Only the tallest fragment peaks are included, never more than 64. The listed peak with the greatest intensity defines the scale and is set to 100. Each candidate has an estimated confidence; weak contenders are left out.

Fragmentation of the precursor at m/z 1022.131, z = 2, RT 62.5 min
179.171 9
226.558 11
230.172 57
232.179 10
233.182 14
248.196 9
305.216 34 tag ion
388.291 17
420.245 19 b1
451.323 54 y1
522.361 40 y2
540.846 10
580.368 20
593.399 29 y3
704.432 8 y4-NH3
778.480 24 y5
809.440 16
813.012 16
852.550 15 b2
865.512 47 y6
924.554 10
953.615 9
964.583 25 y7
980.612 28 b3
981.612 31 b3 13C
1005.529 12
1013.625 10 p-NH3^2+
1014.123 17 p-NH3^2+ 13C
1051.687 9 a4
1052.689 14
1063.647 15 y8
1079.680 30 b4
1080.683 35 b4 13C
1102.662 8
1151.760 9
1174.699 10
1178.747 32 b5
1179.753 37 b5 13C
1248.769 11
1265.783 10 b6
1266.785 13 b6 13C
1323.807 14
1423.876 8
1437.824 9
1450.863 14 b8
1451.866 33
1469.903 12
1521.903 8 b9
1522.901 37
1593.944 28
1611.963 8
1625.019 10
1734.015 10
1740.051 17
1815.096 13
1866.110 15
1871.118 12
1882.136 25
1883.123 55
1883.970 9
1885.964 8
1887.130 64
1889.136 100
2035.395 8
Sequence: (tmtpro)-DK(tmtpro)QVVSGQAAK(tmtpro)
Est. probability: 99%
Monoisotopic mass: 2042.2306 Da
Share of listed intensity explained: 43%
Bonds covered: 9 of 10
Order not fixed by the main ion series: G7-Q8

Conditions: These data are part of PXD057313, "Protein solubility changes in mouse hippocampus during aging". The material is from Mus musculus. Conditions of this sample: run type: fraction series; material: hippocampus; fraction: 6. Proteins were digested with trypsin. Recorded with HCD fragmentation (instrument: Orbitrap Exploris 480).